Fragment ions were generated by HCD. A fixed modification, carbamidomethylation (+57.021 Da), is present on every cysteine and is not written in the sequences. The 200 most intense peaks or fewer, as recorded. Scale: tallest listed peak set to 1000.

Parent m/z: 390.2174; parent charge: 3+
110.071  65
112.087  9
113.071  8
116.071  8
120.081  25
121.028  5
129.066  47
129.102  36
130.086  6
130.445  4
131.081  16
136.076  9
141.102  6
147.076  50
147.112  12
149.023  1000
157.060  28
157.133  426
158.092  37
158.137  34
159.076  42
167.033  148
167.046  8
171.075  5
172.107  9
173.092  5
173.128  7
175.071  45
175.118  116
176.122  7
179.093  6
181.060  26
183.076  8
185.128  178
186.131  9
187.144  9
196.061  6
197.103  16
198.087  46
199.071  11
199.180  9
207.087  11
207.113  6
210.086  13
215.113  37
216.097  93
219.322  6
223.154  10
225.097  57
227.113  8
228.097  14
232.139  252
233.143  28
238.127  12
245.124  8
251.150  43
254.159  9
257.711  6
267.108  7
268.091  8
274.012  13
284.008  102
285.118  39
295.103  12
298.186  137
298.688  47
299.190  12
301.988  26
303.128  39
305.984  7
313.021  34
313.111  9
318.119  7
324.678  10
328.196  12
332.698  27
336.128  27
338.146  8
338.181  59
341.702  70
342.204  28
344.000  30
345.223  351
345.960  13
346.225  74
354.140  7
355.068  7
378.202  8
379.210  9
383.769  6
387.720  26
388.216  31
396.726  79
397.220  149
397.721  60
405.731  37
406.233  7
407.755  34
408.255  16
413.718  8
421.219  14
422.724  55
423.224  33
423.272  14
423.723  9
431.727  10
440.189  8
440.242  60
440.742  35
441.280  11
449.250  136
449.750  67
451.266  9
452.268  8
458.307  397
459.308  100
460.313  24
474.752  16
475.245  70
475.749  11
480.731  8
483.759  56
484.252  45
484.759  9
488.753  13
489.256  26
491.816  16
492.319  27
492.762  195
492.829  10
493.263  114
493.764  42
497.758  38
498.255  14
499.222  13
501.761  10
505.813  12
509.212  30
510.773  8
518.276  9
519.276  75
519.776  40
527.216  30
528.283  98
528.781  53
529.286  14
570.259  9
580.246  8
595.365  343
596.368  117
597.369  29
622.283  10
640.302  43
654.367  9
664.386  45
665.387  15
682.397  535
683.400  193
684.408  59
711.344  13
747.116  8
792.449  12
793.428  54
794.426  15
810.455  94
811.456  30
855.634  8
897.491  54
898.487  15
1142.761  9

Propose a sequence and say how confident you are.
LASSQSHLLGR
Confidence: confident, 99%
Next best: none close

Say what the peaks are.
- 110.071: imm H
- 112.087: imm R-NH3
- 131.081: int(AS-CO)
- 147.076: int(SS-CO)
- 157.060: int(SS-H2O)
- 157.133: a2
- 158.092: y1-NH3
- 158.137: a2 iso1
- 159.076: int(AS)
- 175.071: int(SS)
- 175.118: y1
- 176.122: y1 iso1
- 185.128: b2
- 186.131: b2 iso1
- 197.103: int(SH-CO)
- 198.087: int(SQ-H2O)
- 207.087: int(SH-H2O)
- 215.113: y2-NH3
- 216.097: int(SQ)
- 223.154: int(HL-CO)
- 225.097: int(SH)
- 232.139: y2
- 233.143: y2 iso1
- 251.150: int(HL)
- 285.118: int(SSQ-H2O)
- 298.186: y5^2+
- 298.688: y5^2+ iso1
- 299.190: y5^2+ iso2
- 303.128: int(SSQ)
- 328.196: y3-NH3
- 332.698: y6-H2O^2+
- 338.181: int(SHL)
- 341.702: y6^2+
- 342.204: y6^2+ iso1
- 345.223: y3
- 346.225: y3 iso1
- 396.726: y7-H2O^2+
- 397.220: y7-NH3^2+
- 397.721: y7-NH3^2+ iso1
- 405.731: y7^2+
- 406.233: y7^2+ iso1
- 440.189: int(SQSH)
- 440.242: y8-H2O^2+
- 440.742: y8-H2O^2+ iso1
- 441.280: y4-NH3
- 449.250: y8^2+
- 449.750: y8^2+ iso1
- 451.266: int(SHLL)
- 458.307: y4
- 459.308: y4 iso1
- 460.313: y4 iso2
- 483.759: y9-H2O^2+
- 484.252: y9-NH3^2+
- 489.256: b10-NH3^2+
- 492.762: y9^2+
- 493.263: y9^2+ iso1
- 493.764: y9^2+ iso2
- 519.276: y10-H2O^2+
- 519.776: y10-H2O^2+ iso1
- 528.283: y10^2+
- 528.781: y10^2+ iso1
- 529.286: y10^2+ iso2
- 595.365: y5
- 596.368: y5 iso1
- 597.369: y5 iso2
- 664.386: y6-H2O
- 665.387: y6-H2O iso1
- 682.397: y6
- 683.400: y6 iso1
- 684.408: y6 iso2
- 711.344: b7
- 792.449: y7-H2O
- 793.428: y7-NH3
- 794.426: y7-NH3 iso1
- 810.455: y7
- 811.456: y7 iso1
- 897.491: y8
- 898.487: y8 iso1

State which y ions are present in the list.
y1, y2, y3, y4, y5, y6, y7, y8, y9 and y10.

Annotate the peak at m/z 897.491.
m/z 897.491 = y8; the last 8 residues (SQSHLLGR), charge 1+.

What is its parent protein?
Ubiquitin carboxyl-terminal hydrolase 38 (USP38, Q8NB14), residues 883 to 893.